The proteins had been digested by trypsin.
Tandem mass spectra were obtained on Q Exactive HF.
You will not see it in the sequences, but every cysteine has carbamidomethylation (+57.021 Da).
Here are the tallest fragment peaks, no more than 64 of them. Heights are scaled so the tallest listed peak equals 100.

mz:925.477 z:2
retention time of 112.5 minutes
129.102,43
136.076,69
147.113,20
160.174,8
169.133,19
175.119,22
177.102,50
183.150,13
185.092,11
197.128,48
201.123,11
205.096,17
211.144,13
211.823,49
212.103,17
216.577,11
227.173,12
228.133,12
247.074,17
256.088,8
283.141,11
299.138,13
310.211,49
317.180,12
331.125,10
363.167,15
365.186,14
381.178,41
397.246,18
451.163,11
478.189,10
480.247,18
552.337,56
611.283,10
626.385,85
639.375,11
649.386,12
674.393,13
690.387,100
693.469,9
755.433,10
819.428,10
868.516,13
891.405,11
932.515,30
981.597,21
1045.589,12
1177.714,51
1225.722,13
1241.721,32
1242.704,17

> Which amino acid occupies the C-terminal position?
Lysine, K.

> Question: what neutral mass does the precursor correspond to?
1848.939 Da, i.e. (m/z − 1.00728) × 2.

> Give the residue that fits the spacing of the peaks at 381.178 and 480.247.
Observed 99.069, residue mass 99.068, matched to valine (V).

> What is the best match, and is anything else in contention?
GFMDASPVLLEPIVSM[+15.9949]K
Match probability: 0.99

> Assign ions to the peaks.
- y1, 147.113
- y3, 381.178
- y4, 480.247
- y6, 690.387
- y7, 819.428
- y8, 932.515
- y9, 1045.589
- y11, 1241.721
- b2, 205.096
- b4, 451.163
- y1-18, 129.102
- y3-64, 317.180
- y3-18, 363.167
- y6-64, 626.385
- y7-64, 755.433
- y8-64, 868.516
- y9-64, 981.597
- y11-64, 1177.714
- a2, 177.102
- int. PVL, 310.211
- int. SPVL, 397.246
- int. PVLLE, 552.337
- int. PVLLEP, 649.386
- y11 iso1, 1242.704

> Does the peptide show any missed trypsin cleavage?
There are none.

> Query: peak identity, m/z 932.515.
mz=932.515; ion=y8; description=the last 8 residues (LEPIVSMK), charge 1+

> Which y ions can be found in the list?
y1, y3, y4, y6, y7, y8, y9 and y11.

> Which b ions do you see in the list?
b2 and b4.